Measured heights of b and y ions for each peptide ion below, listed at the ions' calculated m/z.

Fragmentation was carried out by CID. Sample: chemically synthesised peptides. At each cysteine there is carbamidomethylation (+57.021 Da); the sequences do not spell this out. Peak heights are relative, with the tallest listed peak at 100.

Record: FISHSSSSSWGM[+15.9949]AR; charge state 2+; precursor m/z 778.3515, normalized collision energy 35
246.156,1.0 [y2] 261.160,1.0 [b2] 348.192,1.4 [b3] 393.191,1.2 [y3] 417.193,2.1 [b8 2+] 449.198,1.0 [y8 2+] 450.213,3.5 [y4] 485.251,7.7 [b4] 536.230,2.0 [y10 2+] 553.749,0.9 [b10 2+]
572.283,12.3 [b5] 582.259,3.0 [b11 2+] 604.759,13.0 [y11 2+] 636.292,5.2 [y5] 648.275,33.2 [y12 2+] 655.777,6.7 [b12 2+] 659.315,6.1 [b6] 691.296,2.8 [b13 2+] 704.817,4.1 [y13 2+] 723.324,7.2 [y6]
746.347,100.0 [b7] 810.356,8.7 [y7] 833.379,2.9 [b8] 897.388,7.1 [y8] 920.411,3.7 [b9] 984.420,13.4 [y9] 1071.452,16.5 [y10] 1106.490,4.0 [b10] 1163.512,2.2 [b11] 1208.511,3.5 [y11]
1295.543,3.5 [y12] 1310.547,1.6 [b12] 1381.584,1.2 [b13] 1408.627,2.9 [y13]

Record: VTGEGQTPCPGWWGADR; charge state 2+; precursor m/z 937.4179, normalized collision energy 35
290.146,1.5 [y2] 361.183,1.1 [y3] 387.187,1.5 [b4] 418.204,14.2 [y4] 444.209,1.4 [b5] 572.267,5.3 [b6] 601.264,0.1 [y10 2+] 604.284,32.9 [y5] 651.788,1.4 [y11 2+] 673.315,12.6 [b7]
744.328,5.5 [y13 2+] 770.368,2.2 [b8] 790.363,4.8 [y6] 837.360,21.5 [y15 2+] 847.385,3.2 [y7] 887.884,6.0 [y16 2+] 930.399,2.7 [b9] 944.437,27.2 [y8] 1027.451,3.8 [b10] 1084.473,3.7 [b11]
1104.468,5.7 [y9] 1201.521,100.0 [y10] 1270.552,14.6 [b12] 1302.568,28.5 [y11] 1430.627,1.2 [y12] 1456.631,10.0 [b13] 1487.648,6.8 [y13] 1513.653,1.2 [b14] 1584.690,1.0 [b15] 1699.717,3.8 [b16]

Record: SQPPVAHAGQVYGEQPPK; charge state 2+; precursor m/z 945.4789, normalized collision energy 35
313.151,2.2 [b3] 341.218,82.2 [y3] 410.203,1.4 [b4] 423.217,0.2 [b9 2+] 469.277,21.8 [y4] 487.246,0.4 [b10 2+] 509.272,3.0 [b5] 523.269,0.5 [y9 2+] 536.780,0.4 [b11 2+] 551.780,0.5 [y10 2+]
580.309,9.9 [b6] 587.299,0.6 [y11 2+] 598.320,2.7 [y5] 618.312,0.5 [b12 2+] 655.341,28.9 [y6] 655.828,28.9 [y12 2+] 691.347,4.6 [y13 2+] 711.344,1.4 [b14 2+] 717.368,26.2 [b7] 740.881,5.7 [y14 2+]
775.373,2.7 [b15 2+] 788.405,31.0 [b8] 789.407,34.4 [y15 2+] 818.404,33.8 [y7] 845.426,7.2 [b9] 872.426,3.6 [b17 2+] 901.963,2.6 [y17 2+] 917.473,17.8 [y8] 973.485,11.1 [b10] 1045.531,9.0 [y9]
1072.553,24.4 [b11] 1102.553,73.0 [y10] 1173.590,67.3 [y11] 1235.617,21.4 [b12] 1292.638,6.7 [b13] 1310.649,75.9 [y12] 1381.686,38.1 [y13] 1421.681,39.5 [b14] 1480.754,5.3 [y14] 1549.739,100.0 [b15]
1577.807,22.9 [y15] 1646.792,0.3 [b16] 1674.860,17.5 [y16]